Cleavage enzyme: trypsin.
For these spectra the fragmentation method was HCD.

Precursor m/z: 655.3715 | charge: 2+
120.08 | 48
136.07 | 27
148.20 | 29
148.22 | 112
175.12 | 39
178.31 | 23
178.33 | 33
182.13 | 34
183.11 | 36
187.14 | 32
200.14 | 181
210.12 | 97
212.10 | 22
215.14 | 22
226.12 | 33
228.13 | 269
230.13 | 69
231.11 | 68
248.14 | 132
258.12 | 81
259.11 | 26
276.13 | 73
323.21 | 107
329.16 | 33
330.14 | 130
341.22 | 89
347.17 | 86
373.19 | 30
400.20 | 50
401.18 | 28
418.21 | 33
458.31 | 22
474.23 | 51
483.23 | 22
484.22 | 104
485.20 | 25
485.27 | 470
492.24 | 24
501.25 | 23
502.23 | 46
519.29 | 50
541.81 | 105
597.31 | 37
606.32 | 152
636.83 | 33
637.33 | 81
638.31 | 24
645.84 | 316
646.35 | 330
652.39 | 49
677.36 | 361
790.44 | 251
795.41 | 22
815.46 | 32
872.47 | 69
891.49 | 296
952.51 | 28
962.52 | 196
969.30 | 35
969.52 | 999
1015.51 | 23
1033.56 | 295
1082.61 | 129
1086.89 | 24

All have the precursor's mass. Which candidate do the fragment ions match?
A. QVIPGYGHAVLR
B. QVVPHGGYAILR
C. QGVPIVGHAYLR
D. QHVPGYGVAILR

Answer: A
Matching the b and y ions to the spectrum gives 10 for A, 4 for B, 2 for C and 1 for D.

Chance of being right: 0.99
Annotated peaks:
y1 175.12
y4 458.31
y6 652.39
y8 872.47
y9 969.52
y9++ 485.27
y10 1082.61
y10++ 541.81
b2 228.13
b3 341.22
b2-H2O 210.12
b3-H2O 323.21
b8-NH3++ 418.21
a2 200.14
immonium Y 136.07